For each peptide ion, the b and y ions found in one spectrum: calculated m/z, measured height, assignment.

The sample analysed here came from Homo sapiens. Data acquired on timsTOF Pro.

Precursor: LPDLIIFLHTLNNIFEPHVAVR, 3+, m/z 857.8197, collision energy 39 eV
(326.171 68) = b3 / (345.224 59) = y3 / (439.255 38) = b4 / (552.339 34) = b5 / (581.352 59) = y5 / (665.423 17) = b6
(678.405 65) = y6 / (695.908 80) = b12++ / (755.412 64) = y13++ / (807.447 43) = y7 / (809.472 69) = b14++ / (812.492 44) = b7
(823.942 70) = y14++ / (883.006 71) = b15++ / (947.527 74) = b16++ / (954.018 76) = y16++ / (954.516 59) = y8 / (1010.560 68) = y17++
(1067.102 100) = y18++ / (1067.600 71) = y9 / (1123.644 56) = y19++ / (1163.682 45) = b10 / (1181.157 43) = y20++ / (1181.643 50) = y10
(1229.684 46) = y21++ / (1408.770 44) = y12

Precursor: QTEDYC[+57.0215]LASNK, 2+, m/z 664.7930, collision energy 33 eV
(348.188 89) = y3 / (419.225 88) = y4 / (532.309 88) = y5 / (692.340 10) = y6 / (855.403 42) = y7 / (970.430 42) = y8
(1099.472 71) = y9 / (1200.520 100) = y10

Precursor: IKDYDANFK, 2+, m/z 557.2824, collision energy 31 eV
(294.181 87) = y2 / (357.213 91) = b3 / (594.288 45) = y5 / (635.304 29) = b5 / (757.352 51) = y6 / (820.384 46) = b7
(872.378 100) = y7 / (1000.473 45) = y8

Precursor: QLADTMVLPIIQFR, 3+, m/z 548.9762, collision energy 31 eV
(242.150 73) = b2 / (387.237 53) = y6++ / (450.246 72) = y3 / (529.262 91) = b5 / (563.330 91) = y4 / (660.302 75) = b6
(676.414 96) = y5 / (773.467 55) = y6 / (886.551 76) = y7 / (985.619 100) = y8

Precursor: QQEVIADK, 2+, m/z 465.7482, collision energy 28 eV
(262.140 48) = y2 / (333.177 75) = y3 / (386.167 49) = b3 / (446.261 100) = y4 / (485.235 48) = b4 / (545.329 39) = y5
(674.372 21) = y6 / (784.384 35) = b7 / (802.430 11) = y7

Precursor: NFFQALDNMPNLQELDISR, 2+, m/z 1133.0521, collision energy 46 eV
(375.235 96) = y3 / (490.262 54) = y4 / (537.246 65) = b4 / (603.346 60) = y5 / (608.283 57) = b5 / (721.367 100) = b6
(836.394 95) = b7 / (860.447 77) = y7 / (950.437 56) = b8 / (973.531 60) = y8 / (1081.477 47) = b9 / (1087.574 80) = y9
(1184.627 46) = y10 / (1315.667 33) = y11 / (1405.657 47) = b12 / (1429.710 41) = y12

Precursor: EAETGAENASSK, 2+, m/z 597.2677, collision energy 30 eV
(234.145 100) = y2 / (330.130 43) = b3 / (392.214 41) = y4 / (506.257 41) = y5 / (635.299 23) = y6 / (706.337 37) = y7
(763.358 13) = y8 / (864.406 33) = y9 / (993.448 27) = y10 / (1064.485 20) = y11

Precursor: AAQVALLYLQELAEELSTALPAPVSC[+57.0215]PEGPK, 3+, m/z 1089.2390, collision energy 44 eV
(370.208 55) = b4 / (485.737 100) = y9++ / (554.330 72) = b6 / (569.782 89) = y11++ / (667.414 50) = b7 / (830.477 39) = b8
(943.561 48) = b9 / (1033.527 17) = y20++ / (1071.620 55) = b10 / (1138.556 48) = y11 / (1384.783 24) = b13

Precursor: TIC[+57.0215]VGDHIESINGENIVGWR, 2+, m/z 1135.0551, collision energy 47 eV
(418.220 100) = y3 / (517.288 64) = y4 / (646.286 39) = b6 / (744.415 41) = y6 / (896.429 55) = b8 / (1112.504 55) = b10

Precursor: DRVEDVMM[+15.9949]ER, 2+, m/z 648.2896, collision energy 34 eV
(500.246 100) = b4 / (582.237 65) = y4 / (615.273 63) = b5 / (681.306 59) = y5 / (714.342 39) = b6 / (845.382 67) = b7
(925.375 50) = y7 / (1024.444 66) = y8 / (1121.460 42) = b9

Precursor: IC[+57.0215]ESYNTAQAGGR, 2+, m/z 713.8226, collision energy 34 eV
(289.162 92) = y3 / (488.258 57) = y5 / (490.197 60) = b4 / (559.295 73) = y6 / (653.260 100) = b5 / (660.342 75) = y7
(774.385 64) = y8 / (868.351 40) = b7 / (937.449 94) = y9 / (1024.481 67) = y10 / (1153.523 64) = y11

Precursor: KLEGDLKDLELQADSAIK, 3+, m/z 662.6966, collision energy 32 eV
(242.186 19) = b2 / (260.197 39) = y2 / (272.142 26) = b5++ / (331.234 37) = y3 / (366.698 28) = y7++ / (371.229 32) = b3
(392.732 24) = b7++ / (418.266 39) = y4 / (450.245 25) = b8++ / (506.787 21) = b9++ / (533.293 25) = y5 / (543.277 22) = b5
(571.309 79) = b10++ / (604.330 100) = y6 / (627.851 43) = b11++ / (656.361 51) = b6 / (665.864 39) = y12++ / (691.880 25) = b12++
(722.406 90) = y13++ / (727.398 18) = b13++ / (732.389 23) = y7 / (779.920 10) = y14++ / (784.456 19) = b7 / (784.912 2) = b14++
(808.430 25) = y15++ / (828.428 25) = b15++ / (845.473 55) = y8 / (863.947 30) = b16++ / (872.952 46) = y16++ / (899.483 8) = b8
(929.494 39) = y17++ / (974.515 43) = y9 / (1012.567 13) = b9 / (1087.599 7) = y10 / (1141.610 14) = b10 / (1202.626 19) = y11
(1254.694 17) = b11